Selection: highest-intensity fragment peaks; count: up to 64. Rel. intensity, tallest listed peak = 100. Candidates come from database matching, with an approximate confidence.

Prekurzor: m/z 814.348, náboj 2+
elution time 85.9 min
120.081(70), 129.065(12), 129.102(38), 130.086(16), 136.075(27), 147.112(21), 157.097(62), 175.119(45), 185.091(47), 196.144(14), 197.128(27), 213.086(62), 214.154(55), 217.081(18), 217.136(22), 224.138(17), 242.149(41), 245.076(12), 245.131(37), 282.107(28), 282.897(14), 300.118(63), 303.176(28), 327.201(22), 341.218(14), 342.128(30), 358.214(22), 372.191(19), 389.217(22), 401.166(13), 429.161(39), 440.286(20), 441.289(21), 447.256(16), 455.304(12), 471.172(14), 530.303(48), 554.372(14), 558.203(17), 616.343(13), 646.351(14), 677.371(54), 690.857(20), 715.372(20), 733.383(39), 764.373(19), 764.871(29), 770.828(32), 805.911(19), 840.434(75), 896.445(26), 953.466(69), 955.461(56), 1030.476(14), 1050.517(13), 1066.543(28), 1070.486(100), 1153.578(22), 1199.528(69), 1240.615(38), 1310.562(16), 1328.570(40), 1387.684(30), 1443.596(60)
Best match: SPDEEDDYFNLQR - almost certain, 99%
Theoretical neutral mass: 1626.6798 Da | Matched intensity: 55% | Cleavages seen: 11 of 12 | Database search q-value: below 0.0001 | Precursor neutral mass: 1626.681 Da | Residues the ladder does not order: N10-L11
Assigned peaks: 175.119 = y1, 303.176 = y2, 530.303 = y4, 677.371 = y5, 840.434 = y6, 955.461 = y7, 1070.486 = y8, 1199.528 = y9, 1328.570 = y10, 1443.596 = y11, 770.828 = y12^2, 185.091 = b2, 300.118 = b3, 429.161 = b4, 558.203 = b5, 1310.562 = y10-H2O, 282.107 = b3-H2O, 157.097 = a2, 401.166 = a4, 213.086 = PD internal, 217.081 = DE-CO internal, 245.076 = DE internal, 342.128 = PDE internal, 471.172 = PDEE internal, 120.081 = imm. F, 136.075 = imm. Y
Looks chimeric with: QLFSSLGYSAQTQAK (2+, m/z 814.92): 147.112 = y1, 242.149 = b2, 389.217 = b3, 447.256 = y4, 646.351 = y6, 733.383 = b7, 896.445 = b8, 953.466 = y9, 1066.543 = y10, 1153.578 = y11, 1240.615 = y12, 1387.684 = y13

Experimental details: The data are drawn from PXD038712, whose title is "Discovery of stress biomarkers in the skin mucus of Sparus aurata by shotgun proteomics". The biological source of the sample is Sparus aurata. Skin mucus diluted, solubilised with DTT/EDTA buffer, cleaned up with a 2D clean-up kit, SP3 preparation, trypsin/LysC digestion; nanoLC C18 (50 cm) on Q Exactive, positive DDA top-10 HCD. Sample details: material: skin mucus; treatment: hypoxia. Proteins were subjected to digestion with trypsin. The spectra were recorded on Q Exactive.